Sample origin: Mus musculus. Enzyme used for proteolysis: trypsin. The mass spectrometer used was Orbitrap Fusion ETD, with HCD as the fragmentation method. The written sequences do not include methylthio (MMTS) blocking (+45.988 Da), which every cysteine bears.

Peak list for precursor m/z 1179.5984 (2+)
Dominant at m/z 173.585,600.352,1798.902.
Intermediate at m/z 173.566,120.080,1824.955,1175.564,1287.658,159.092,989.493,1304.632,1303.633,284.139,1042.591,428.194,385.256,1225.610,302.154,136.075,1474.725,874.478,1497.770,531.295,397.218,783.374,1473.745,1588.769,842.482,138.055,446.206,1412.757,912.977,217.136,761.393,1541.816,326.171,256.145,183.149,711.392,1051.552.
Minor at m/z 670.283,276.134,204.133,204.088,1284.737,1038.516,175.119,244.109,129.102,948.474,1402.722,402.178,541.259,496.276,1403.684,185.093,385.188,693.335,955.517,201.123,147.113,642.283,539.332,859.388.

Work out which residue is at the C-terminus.
K (lysine).

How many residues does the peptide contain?
Residues: 20.

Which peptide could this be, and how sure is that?
#1 LMGMTPWEQELSLLEPWIGK (high)

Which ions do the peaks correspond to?
y5 600.35
y15 1824.96
immonium W 159.09
b3-18 284.14
y9 1042.59
b3 302.15
y7 842.48
y12 1412.76
y15^2+ 912.98
a2 217.14
y13 1541.82
y6-18 711.39
internal PWEQE 670.28
y2 204.13
y11 1284.74
y1-18 129.10
internal TPW 385.19
y1 147.11

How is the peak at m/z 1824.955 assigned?
That's y15 at m/z 1824.955, in other words the last 15 residues (PWEQELSLLEPWIGK), charge 1+.

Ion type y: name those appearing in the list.
y1, y2, y5, y7, y9, y11, y12, y13 and y15.